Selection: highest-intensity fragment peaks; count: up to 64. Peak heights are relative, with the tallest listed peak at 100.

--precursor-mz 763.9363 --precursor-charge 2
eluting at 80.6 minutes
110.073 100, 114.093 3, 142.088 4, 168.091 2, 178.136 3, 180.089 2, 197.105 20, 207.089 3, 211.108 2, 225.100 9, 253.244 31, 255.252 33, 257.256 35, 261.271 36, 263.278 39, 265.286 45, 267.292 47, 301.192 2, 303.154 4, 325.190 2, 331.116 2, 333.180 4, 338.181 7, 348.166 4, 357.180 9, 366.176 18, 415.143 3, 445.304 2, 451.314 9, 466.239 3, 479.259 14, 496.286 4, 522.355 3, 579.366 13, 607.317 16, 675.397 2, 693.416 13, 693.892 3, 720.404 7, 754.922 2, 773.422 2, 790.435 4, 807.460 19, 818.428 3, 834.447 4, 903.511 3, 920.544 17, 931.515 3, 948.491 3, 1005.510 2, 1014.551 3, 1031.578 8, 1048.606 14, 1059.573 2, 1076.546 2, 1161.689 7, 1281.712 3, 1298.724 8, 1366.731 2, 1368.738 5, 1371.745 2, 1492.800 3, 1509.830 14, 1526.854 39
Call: [Acetyl]-VSHLQLNNGAK[TMTpro]
How sure: confident
Alternative assignments: nothing close
Mods: acetylation on the N-terminus and a TMTpro tag on K11; Molecular formula: C60[13C]7H112N18[15N]2O20; Precursor mass error: +2.8 ppm; Share of listed intensity explained: 46%; Bonds covered: 9 of 10; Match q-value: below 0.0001; Taxon: Cricetulus griseus; Precursor neutral mass: 1525.858 Da
Interpreted peaks: y1 = 451.314, y2 = 522.355, y4 = 693.416, y5 = 807.460, y6 = 920.544, y7 = 1048.606, y8 = 1161.689, b1 = 142.088, b3 = 366.176, b4 = 479.259, b5 = 607.317, b6 = 720.404, b7 = 834.447, b8 = 948.491, b9 = 1005.510, b10 = 1076.546, y5-NH3 = 790.435, y6-NH3 = 903.511, y7-NH3 = 1031.578, y9-NH3 = 1281.712, y10-NH3 = 1368.738, b2-H2O = 211.108, b3-H2O = 348.166, b8-NH3²⁺ = 466.239, a1 = 114.093, a3 = 338.181, p-H2O²⁺ = 754.922, p = 1526.854, immonium H = 110.073

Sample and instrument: The sample was taken from Cricetulus griseus. The digesting enzyme was trypsin. MS instrument: timsTOF Pro.